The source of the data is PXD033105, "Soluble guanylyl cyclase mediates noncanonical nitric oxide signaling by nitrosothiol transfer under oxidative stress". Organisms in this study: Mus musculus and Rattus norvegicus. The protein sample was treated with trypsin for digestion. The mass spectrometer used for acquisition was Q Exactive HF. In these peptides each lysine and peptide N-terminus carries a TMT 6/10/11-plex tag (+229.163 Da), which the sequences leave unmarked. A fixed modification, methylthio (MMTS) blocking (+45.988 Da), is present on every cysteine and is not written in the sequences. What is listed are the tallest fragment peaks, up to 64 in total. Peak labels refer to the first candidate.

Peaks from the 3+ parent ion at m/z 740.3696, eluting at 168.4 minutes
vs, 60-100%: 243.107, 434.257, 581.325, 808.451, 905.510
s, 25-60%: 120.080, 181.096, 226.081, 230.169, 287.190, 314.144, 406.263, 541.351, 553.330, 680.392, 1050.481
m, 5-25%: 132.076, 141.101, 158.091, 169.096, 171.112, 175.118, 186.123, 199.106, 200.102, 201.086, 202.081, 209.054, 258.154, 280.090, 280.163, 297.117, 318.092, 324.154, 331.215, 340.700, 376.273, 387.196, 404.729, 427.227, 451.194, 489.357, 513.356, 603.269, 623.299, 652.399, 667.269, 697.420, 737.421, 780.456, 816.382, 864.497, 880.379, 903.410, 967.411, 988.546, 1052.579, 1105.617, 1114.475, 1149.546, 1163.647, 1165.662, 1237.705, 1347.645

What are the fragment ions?
175.118 → y1 +R
451.194 → y3 +EM(ox)
667.269 → y5 +TD
880.379 → y7 +NV
967.411 → y8 +S
1114.475 → y9 +F
287.190 → b1 +G
434.257 → b2 +F
581.325 → b3 +F
680.392 → b4 +V
808.451 → b5 +Q
905.510 → b6 +P
1105.617 → b8 +TV
158.091 → y1-NH3
258.154 → y2-CH4SO
387.196 → y3-CH4SO
603.269 → y5-CH4SO
816.382 → y7-CH4SO
903.410 → y8-CH4SO
1050.481 → y9-CH4SO
1149.546 → y10-CH4SO
1347.645 → y12-CH4SO
988.546 → b7-H2O
406.263 → a2
553.330 → a3
652.399 → a4
780.456 → a5
171.112 → PT-CO internal
181.096 → PT-H2O internal
199.106 → PT internal
202.081 → SN internal
120.080 → imm. F
230.169 → intact tag

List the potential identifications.
GFFVQPTVFSNVTDEM(ox)R
Match probability: 99%
Could also be: none

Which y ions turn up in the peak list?
y1, y3, y5, y7, y8 and y9.

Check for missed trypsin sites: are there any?
It has none.

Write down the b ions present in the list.
b1, b2, b3, b4, b5, b6 and b8.

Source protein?
Aldehyde dehydrogenase 1A1 (Aldh1a1, P24549, Mus musculus), residues 379 to 395 (shared; other genes: 4).